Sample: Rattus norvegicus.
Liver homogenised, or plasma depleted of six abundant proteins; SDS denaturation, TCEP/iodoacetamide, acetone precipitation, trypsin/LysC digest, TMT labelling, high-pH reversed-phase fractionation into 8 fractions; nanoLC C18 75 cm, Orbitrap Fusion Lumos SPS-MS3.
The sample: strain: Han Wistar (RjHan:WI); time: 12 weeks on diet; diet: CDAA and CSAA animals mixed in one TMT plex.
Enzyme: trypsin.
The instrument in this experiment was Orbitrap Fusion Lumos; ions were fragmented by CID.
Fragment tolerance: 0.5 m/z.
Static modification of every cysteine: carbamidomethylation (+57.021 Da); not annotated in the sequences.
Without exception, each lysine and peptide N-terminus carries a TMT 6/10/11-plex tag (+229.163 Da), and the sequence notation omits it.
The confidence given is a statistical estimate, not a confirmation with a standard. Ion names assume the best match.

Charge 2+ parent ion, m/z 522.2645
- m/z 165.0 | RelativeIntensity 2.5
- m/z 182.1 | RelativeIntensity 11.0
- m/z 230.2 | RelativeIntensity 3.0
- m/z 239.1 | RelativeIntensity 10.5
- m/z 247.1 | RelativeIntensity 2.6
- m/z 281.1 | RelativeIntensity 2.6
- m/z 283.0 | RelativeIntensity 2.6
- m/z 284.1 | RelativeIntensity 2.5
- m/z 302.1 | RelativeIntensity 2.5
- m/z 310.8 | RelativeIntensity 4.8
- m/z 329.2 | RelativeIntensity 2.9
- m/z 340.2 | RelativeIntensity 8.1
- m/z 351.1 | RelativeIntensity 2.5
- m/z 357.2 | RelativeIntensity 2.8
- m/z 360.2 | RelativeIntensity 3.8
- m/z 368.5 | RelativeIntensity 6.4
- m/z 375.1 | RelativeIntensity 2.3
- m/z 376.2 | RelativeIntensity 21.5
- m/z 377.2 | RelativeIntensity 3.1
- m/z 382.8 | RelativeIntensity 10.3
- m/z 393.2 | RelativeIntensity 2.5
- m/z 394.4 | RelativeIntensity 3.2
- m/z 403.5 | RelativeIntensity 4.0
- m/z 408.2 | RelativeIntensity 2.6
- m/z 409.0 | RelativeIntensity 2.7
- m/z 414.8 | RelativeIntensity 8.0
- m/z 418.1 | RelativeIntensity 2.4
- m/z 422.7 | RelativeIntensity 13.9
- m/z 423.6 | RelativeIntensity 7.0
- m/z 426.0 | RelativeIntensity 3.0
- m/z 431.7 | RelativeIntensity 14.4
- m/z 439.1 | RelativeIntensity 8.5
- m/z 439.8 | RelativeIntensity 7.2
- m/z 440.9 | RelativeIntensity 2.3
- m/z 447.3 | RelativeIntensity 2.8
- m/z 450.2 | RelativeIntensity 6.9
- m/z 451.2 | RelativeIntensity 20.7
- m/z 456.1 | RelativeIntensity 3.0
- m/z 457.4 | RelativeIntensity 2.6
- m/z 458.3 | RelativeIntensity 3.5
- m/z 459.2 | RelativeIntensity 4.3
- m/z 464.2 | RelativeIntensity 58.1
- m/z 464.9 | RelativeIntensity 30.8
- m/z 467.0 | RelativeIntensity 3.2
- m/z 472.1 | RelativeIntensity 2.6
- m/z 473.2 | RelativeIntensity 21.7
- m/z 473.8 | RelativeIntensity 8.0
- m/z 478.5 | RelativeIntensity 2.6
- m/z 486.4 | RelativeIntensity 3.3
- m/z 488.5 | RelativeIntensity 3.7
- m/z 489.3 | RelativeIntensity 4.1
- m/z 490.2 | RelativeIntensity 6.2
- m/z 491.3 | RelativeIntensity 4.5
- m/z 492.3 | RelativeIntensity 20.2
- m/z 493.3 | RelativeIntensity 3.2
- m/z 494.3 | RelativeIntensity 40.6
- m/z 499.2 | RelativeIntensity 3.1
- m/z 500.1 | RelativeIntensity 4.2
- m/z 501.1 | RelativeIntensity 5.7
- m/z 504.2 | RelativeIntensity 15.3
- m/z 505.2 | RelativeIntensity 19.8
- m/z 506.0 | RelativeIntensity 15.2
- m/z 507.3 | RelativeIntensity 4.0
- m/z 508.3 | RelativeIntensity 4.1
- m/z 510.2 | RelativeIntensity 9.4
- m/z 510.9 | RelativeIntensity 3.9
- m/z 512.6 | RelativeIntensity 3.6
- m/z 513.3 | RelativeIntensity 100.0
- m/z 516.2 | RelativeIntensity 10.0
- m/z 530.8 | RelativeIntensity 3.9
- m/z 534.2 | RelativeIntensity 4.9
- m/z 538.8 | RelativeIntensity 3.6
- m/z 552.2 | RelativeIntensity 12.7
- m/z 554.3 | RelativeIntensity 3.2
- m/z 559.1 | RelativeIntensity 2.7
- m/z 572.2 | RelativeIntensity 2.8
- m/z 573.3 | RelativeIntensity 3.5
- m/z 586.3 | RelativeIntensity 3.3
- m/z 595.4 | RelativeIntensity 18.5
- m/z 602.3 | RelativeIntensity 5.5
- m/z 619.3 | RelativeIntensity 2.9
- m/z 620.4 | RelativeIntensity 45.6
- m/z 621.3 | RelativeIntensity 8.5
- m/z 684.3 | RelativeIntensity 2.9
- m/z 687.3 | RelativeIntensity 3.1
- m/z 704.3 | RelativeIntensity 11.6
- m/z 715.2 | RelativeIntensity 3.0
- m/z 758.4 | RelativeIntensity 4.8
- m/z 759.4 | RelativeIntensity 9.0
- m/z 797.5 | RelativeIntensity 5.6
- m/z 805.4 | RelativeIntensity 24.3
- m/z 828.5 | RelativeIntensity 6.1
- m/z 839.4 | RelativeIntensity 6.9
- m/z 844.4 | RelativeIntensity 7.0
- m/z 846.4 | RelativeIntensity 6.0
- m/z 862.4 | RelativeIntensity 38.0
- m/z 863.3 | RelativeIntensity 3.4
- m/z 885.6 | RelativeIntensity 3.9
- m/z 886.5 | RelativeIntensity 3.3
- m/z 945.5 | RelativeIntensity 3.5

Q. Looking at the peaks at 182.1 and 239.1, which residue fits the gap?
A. The observed gap, 57.0, agrees with the residue mass of glycine (G), 57.0.

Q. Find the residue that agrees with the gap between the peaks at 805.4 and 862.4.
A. The gap amounts to 57.0; the matching residue is glycine (G) at residue mass 57.0.

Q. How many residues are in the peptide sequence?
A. It has 7 residues.

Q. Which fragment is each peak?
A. 182.1: y1; 239.1: y2; 340.2: y3; 552.2: y5; 715.2: y6; 329.2: b1; 492.3: b2; 704.3: b4; 805.4: b5; 862.4: b6; 534.2: y5-H2O; 844.4: b6-H2O; 464.2: a2; 513.3: precursor-H2O^2; 493.3: b2 iso1; 863.3: b6 iso1

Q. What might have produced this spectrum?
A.
* VYPDTGY (90%)